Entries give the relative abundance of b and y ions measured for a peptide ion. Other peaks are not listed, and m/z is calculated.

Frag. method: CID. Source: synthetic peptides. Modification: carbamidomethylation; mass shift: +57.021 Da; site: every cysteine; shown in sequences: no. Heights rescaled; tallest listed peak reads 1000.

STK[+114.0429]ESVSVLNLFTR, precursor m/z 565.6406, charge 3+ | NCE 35
    {423.24, 1000} (y3)
    {650.36, 1000} (y5)
    {763.45, 450} (y6)
    {636.84, 440} (b11++)
    {746.37, 410} (b6)
    {523.28, 340} (b9++)
    {536.32, 340} (y4)
    {466.74, 250} (b8++)
    {932.47, 240} (b8)
    {475.28, 220} (y8++)
    {276.17, 190} (y2)
    {753.92, 180} (y12++)
    {580.30, 160} (b10++)
    {382.23, 130} (y6++)
    {760.90, 120} (b13++)
    {373.69, 100} (b6++)
    {431.76, 100} (y7++)
    {710.38, 100} (b12++)
    {431.22, 80} (b3)
    {833.40, 80} (b7)
    {417.20, 60} (b7++)
    {325.68, 50} (y5++)
    {632.85, 50} (y11++)
    {862.51, 50} (y7)
    {949.55, 50} (y8)
    {175.12, 40} (y1)
    {524.81, 40} (y9++)
    {647.30, 40} (b5)
    {1045.55, 40} (b9)
    {189.09, 20} (b2)
    {268.66, 10} (y4++)
    {804.44, 10} (y13++)
    {1159.60, 10} (b10)

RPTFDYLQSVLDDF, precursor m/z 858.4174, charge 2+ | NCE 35
    {1207.61, 1000} (b10)
    {775.88, 820} (b13++)
    {1021.51, 670} (b8)
    {660.85, 380} (b11++)
    {893.45, 360} (b7)
    {1320.69, 290} (b11)
    {509.22, 280} (y4)
    {604.31, 280} (b10++)
    {1108.54, 240} (b9)
    {718.36, 200} (b12++)
    {695.32, 190} (y6)
    {823.38, 160} (y7)
    {780.37, 140} (b6)
    {617.30, 100} (b5)
    {554.77, 90} (b9++)
    {608.29, 70} (y5)
    {936.47, 70} (y8)
    {1435.72, 70} (b12)
    {281.11, 60} (y2)
    {396.14, 50} (y3)
    {502.28, 40} (b4)
    {1099.53, 40} (y9)
    {511.26, 30} (b8++)
    {447.23, 20} (b7++)
    {254.16, 10} (b2)
    {1214.56, 10} (y10)
    {1462.67, 10} (y12)
    {1550.75, 10} (b13)

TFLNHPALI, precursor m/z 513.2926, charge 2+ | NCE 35
    {777.46, 1000} (y7)
    {447.75, 549} (b8++)
    {894.48, 463} (b8)
    {249.12, 366} (b2)
    {664.38, 232} (y6)
    {413.28, 195} (y4)
    {613.31, 171} (b5)
    {781.40, 171} (b7)
    {245.19, 73} (y2)
    {391.20, 73} (b7++)
    {362.21, 61} (b3)
    {462.77, 61} (y8++)
    {550.33, 49} (y5)
    {476.25, 37} (b4)
    {389.23, 24} (y7++)
    {924.53, 12} (y8)

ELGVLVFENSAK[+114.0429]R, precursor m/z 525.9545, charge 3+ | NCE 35
    {589.32, 1000} (y9++)
    {483.24, 480} (y7++)
    {532.78, 100} (y8++)
    {667.36, 100} (y11++)
    {409.71, 30} (y6++)
    {488.29, 20} (y3)
    {689.37, 20} (y5)
    {818.41, 20} (y6)
    {243.13, 10} (b2)
    {345.19, 10} (y5++)
    {575.33, 10} (y4)
    {638.85, 10} (y10++)

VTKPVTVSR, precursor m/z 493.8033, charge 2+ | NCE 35
    {658.39, 1000} (y6)
    {393.75, 420} (y7++)
    {444.27, 80} (y8++)
    {786.48, 60} (y7)
    {329.22, 50} (b3)
    {462.27, 40} (y4)
    {561.34, 30} (y5)
    {201.12, 20} (b2)

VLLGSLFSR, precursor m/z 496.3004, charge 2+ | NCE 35
    {779.44, 1000} (y7)
    {666.36, 400} (y6)
    {213.16, 390} (b2)
    {409.22, 160} (y3)
    {609.34, 130} (y5)
    {326.24, 100} (b3)
    {390.22, 100} (y7++)
    {522.30, 80} (y4)
    {470.30, 70} (b5)
    {583.38, 70} (b6)
    {383.27, 60} (b4)
    {446.77, 60} (y8++)
    {262.15, 40} (y2)
    {730.45, 20} (b7)
    {892.53, 20} (y8)

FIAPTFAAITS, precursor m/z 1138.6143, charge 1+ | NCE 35
    {932.52, 1000} (b9)
    {1033.57, 890} (b10)
    {819.44, 460} (b8)
    {807.42, 280} (y8)
    {748.40, 190} (b7)
    {878.46, 190} (y9)
    {677.37, 90} (b6)
    {991.55, 40} (y10)
    {609.32, 10} (y6)

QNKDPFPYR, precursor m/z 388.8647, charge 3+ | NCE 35
    {435.24, 1000} (y3)
    {365.68, 597} (b6++)
    {218.12, 221} (y3++)
    {340.18, 104} (y5++)
    {338.18, 39} (y2)
    {371.20, 39} (b3)
    {583.28, 39} (b5)
    {730.35, 39} (b6)
    {292.15, 26} (b5++)
    {461.74, 26} (y7++)
    {679.36, 26} (y5)
    {243.11, 13} (b2)
    {486.23, 13} (b4)
    {518.76, 13} (y8++)

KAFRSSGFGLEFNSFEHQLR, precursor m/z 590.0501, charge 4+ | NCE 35
    {743.70, 1000} (y19+++)
    {720.02, 250} (y18+++)
    {653.81, 170} (y10++)
    {738.87, 150} (y12++)
    {553.32, 120} (y4)
    {682.36, 110} (y5)
    {416.26, 60} (y3)
    {458.74, 60} (y7++)
    {526.29, 60} (b10++)
    {721.36, 60} (b13++)
    {829.43, 60} (y6)
    {515.76, 50} (y8++)
    {710.35, 50} (y11++)
    {764.88, 50} (b14++)
    {277.16, 40} (y4++)
    {664.34, 40} (b12++)
    {690.67, 40} (b18+++)
    {916.46, 40} (y7)
    {288.20, 30} (y2)
    {415.22, 30} (y6++)
    {902.94, 30} (b16++)
    {441.24, 20} (b8++)
    {503.31, 20} (b4)
    {510.26, 20} (b14+++)
    {647.98, 20} (b17+++)
    {838.41, 20} (b15++)
    {469.75, 10} (b9++)
    {541.94, 10} (y13+++)
    {734.39, 10} (b7)
    {812.40, 10} (y13++)
    {881.46, 10} (b8)
    {1030.51, 10} (y8)

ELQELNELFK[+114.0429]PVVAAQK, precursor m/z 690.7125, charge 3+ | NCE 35
    {712.44, 1000} (y7)
    {477.79, 470} (y8++)
    {551.32, 330} (y9++)
    {850.47, 330} (y14++)
    {356.72, 270} (y7++)
    {914.50, 260} (y15++)
    {785.95, 200} (y13++)
    {729.41, 160} (y12++)
    {679.85, 140} (b10++)
    {672.39, 120} (y11++)
    {516.31, 80} (y5)
    {607.87, 80} (y10++)
    {243.13, 50} (b2)
    {417.25, 50} (y4)
    {615.38, 50} (y6)
    {1116.56, 50} (b9)
    {969.49, 40} (b8)
    {613.32, 30} (b5)
    {346.21, 20} (y3)
    {371.19, 20} (b3)
    {728.38, 20} (b11++)
    {856.40, 20} (b7)
    {954.57, 20} (y8)
    {971.04, 20} (y16++)
    {1101.64, 20} (y9)
    {727.36, 10} (b6)
    {777.91, 10} (b12++)
    {962.51, 10} (b16++)
    {1358.70, 10} (b10)